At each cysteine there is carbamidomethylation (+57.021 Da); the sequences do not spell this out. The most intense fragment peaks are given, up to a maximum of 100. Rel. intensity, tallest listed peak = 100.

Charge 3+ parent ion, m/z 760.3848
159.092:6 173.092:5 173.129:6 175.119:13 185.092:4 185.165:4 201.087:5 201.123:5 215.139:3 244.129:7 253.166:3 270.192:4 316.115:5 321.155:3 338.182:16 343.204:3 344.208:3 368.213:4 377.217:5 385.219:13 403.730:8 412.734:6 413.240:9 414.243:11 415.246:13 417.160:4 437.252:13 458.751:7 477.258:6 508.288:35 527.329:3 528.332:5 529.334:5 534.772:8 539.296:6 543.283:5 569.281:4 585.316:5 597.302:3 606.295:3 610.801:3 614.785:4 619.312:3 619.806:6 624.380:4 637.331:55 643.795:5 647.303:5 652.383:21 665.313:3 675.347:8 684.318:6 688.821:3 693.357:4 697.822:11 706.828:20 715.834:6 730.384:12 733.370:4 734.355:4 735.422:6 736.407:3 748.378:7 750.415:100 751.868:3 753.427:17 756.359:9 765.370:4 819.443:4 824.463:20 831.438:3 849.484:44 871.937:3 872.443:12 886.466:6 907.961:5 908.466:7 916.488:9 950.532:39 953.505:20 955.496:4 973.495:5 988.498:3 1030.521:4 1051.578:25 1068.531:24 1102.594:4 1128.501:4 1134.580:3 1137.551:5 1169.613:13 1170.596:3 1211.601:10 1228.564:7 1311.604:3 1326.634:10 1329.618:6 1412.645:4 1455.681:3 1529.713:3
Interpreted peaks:
* 175.119 = y1
* 338.182 = y2
* 437.252 = y3
* 508.288 = y4
* 637.331 = y5
* 750.415 = y6
* 849.484 = y7
* 950.532 = y8
* 1051.578 = y9
* 1211.601 = y10
* 1326.634 = y11
* 1455.681 = y12
* 270.192 = b2
* 385.219 = b3
* 539.296 = b5
* 652.383 = b6
* 753.427 = b7
* 377.217 = b7^2
* 824.463 = b8
* 412.734 = b8^2
* 953.505 = b9
* 477.258 = b9^2
* 1068.531 = b10
* 534.772 = b10^2
* 1228.564 = b11
* 614.785 = b11^2
* 1329.618 = b12
* 665.313 = b12^2
* 715.834 = b13^2
* 1529.713 = b14
* 765.370 = b14^2
* 321.155 = y2-17
* 597.302 = y10-18^2
* 253.166 = b2-17
* 735.422 = b7-18
* 736.407 = b7-17
* 368.213 = b7-18^2
* 403.730 = b8-18^2
* 1311.604 = b12-18
* 1412.645 = b13-18
* 706.828 = b13-18^2
* 756.359 = b14-18^2
* 624.380 = a6
* 173.092 = internal TA
* 173.129 = internal TV-28
* 201.087 = internal AE
* 201.123 = internal TV
* 215.139 = internal LT
* 316.115 = internal AED
* 413.240 = internal VLEA
* 417.160 = internal TAED
Likeliest peptide: LRDPGLTAEDCTTVLEAVYR, secure
Modified residues: only the fixed ones; Elemental formula: C97H159N27O34S; Calculated mass: 2278.1263 Da; Explained intensity: 71%; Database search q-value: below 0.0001; Observed mass: 2278.133 Da

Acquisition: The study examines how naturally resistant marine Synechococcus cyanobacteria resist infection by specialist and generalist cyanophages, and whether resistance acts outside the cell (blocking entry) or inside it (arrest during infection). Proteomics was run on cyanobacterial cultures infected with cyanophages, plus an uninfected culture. Recorded for this sample: organism: Synechococcus; treatment: cyanophage infection. The proteins underwent trypsin digestion. Instrument and fragmentation method: Q Exactive, HCD.